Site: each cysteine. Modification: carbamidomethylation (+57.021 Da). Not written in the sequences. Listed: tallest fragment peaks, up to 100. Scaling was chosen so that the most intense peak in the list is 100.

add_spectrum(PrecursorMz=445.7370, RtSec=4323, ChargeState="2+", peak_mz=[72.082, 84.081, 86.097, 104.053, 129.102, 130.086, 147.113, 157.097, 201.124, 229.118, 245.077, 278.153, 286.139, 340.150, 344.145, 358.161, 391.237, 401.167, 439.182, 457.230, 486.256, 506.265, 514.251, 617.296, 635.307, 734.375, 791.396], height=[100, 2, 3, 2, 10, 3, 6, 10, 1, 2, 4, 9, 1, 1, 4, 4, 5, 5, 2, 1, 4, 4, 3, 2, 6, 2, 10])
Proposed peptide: VGVEN[Deamidated]LMK
Probability: 99%
Modifications: deamidation on N5; Elemental formula: C38H67N9O13S; Monoisotopic mass: 889.4579 Da; Cleavages seen: 7 of 7; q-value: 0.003; Neutral mass: 889.459 Da; Residues whose order the peaks leave open: none
Assignments: {"y1": 147.113, "y2": 278.153, "y3": 391.237, "y4": 506.265, "y5": 635.307, "y6": 734.375, "y7": 791.396, "b2": 157.097, "y1-NH3": 130.086, "y5-H2O": 617.296, "a2": 129.102, "int(VE-CO)": 201.124, "int(VE)": 229.118, "int(EN[Deamidated])": 245.077, "int(GVE)": 286.139, "int(EN[Deamidated]L-H2O)": 340.150, "int(VEN[Deamidated])": 344.145, "int(EN[Deamidated]L)": 358.161, "int(GVEN[Deamidated])": 401.167, "int(VEN[Deamidated]L)": 457.230, "imm V": 72.082, "imm K-NH3": 84.081, "imm L/I": 86.097, "imm M": 104.053}

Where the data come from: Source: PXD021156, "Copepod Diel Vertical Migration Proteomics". The study examines how daily physiological rhythms and diel vertical migration affect the metabolism of the subtropical copepod Pleuromamma xiphias. Individual copepods were collected in plankton tows at different times of day, representing different phases of migration, and were analysed by label-free proteomics with repeat injections. Sample details: organism: Pleuromamma xiphias; material: whole body (single copepod); setting: open ocean, subtropical Atlantic, plankton tow. Enzymatic digestion was performed using trypsin. Run on Q Exactive, fragmented with HCD.